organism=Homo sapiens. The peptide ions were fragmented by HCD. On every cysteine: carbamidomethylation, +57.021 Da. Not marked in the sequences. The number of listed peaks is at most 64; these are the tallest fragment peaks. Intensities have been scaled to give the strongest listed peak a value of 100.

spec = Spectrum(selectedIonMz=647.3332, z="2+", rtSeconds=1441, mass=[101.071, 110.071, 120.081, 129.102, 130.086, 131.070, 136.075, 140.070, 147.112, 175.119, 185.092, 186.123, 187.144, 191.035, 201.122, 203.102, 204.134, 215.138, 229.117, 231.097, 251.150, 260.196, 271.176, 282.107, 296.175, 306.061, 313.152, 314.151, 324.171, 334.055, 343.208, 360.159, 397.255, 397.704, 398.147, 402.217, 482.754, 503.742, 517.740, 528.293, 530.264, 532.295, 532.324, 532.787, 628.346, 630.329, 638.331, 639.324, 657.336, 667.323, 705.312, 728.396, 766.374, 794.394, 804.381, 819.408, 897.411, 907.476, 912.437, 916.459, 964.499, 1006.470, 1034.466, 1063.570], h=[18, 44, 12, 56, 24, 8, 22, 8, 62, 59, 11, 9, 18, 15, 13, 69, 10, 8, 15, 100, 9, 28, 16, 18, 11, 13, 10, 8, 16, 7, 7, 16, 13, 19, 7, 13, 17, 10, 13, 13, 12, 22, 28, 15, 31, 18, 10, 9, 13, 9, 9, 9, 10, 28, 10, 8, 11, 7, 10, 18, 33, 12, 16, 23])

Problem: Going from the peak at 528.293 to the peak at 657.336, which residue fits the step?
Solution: For a gap of 129.043, the match is glutamate (E), with residue mass 129.043.

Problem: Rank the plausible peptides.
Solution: TEVGLHEMHIK (very strong, 99%)

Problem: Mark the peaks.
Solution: immonium H = 110.071; y1-H2O = 129.102; y1-NH3 = 130.086; y1 = 147.112; EV-CO internal = 201.122; a2 = 203.102; EV internal = 229.117; b2 = 231.097; LH internal = 251.150; y2 = 260.196; y3 = 397.255; y6(2+) = 397.704; HEM internal = 398.147; y8(2+) = 482.754; b9(2+) = 517.740; y4 = 528.293; y9(2+) = 532.295; precursor-H2O(2+) = 638.331; y5-H2O = 639.324; y5 = 657.336; b7 = 766.374; y6 = 794.394; b8 = 897.411; y7 = 907.476; y8 = 964.499; a9 = 1006.470; b9 = 1034.466; y9 = 1063.570